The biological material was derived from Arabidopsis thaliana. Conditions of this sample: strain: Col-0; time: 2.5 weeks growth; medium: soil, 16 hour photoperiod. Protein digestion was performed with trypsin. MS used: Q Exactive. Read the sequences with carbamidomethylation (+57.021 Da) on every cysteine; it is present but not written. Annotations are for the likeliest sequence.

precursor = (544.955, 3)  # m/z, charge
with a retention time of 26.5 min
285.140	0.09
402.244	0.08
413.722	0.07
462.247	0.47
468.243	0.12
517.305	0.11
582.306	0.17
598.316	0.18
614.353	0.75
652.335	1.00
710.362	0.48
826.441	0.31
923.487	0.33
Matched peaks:
| m/z | ion |
|---|---|
| 413.72 | y7++ |
| 462.25 | y8++ |
| 517.31 | y4+ |
| 582.31 | b5+ |
| 614.35 | y5+ |
| 710.36 | b6+ |
| 826.44 | y7+ |
| 923.49 | y8+ |
Proposed sequence: LLM(ox)HAQPPDPELQK (probable)
Mods: oxidation on M3 | Share of listed intensity explained: 65% | Backbone bonds with an ion: 5 of 13 | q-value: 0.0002 | Neutral mass: 1631.843 Da